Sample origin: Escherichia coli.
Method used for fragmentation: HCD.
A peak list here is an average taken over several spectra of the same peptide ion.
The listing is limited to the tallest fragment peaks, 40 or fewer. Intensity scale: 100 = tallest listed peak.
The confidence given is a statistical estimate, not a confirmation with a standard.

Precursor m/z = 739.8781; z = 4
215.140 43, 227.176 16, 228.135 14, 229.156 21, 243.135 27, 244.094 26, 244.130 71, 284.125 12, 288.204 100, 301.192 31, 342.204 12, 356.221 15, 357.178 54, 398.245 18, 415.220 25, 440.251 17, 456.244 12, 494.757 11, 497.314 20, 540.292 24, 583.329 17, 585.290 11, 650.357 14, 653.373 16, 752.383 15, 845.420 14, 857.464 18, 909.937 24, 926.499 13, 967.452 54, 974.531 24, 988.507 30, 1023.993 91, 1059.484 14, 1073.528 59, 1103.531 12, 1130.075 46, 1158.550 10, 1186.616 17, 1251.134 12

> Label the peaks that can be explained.
| m/z | ion |
|---|---|
| 215.140 | int(EI-CO) |
| 227.176 | int(IL) |
| 228.135 | int(QV) |
| 243.135 | int(EI) |
| 244.094 | int(DQ) |
| 288.204 | y2+ |
| 342.204 | int(VEI) |
| 356.221 | int(EIL) |
| 357.178 | b3+ |
| 456.244 | b4+ |
| 494.757 | y8++ |
| 540.292 | y4+ |
| 585.290 | b5+ |
| 653.373 | y5+ |
| 752.383 | y12++ |
| 845.420 | y14++ |
| 857.464 | y7+ |
| 909.937 | y15++ |
| 967.452 | y16++ |
| 988.507 | y8+ |
| 1023.993 | y17++ |
| 1073.528 | y18++ |
| 1103.531 | y9+ |
| 1130.075 | y19++ |
| 1186.616 | y20++ |
| 1251.134 | y21++ |

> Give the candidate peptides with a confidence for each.
LDQVEILVLDEADRMLDMGFIHDIR [99%]

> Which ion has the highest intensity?
The m/z 288.204 peak is y2+, meaning the last 2 residues (IR), charge 1+.

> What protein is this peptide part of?
ATP-dependent RNA helicase RhlE (rhlE, P25888), residues 147 to 171.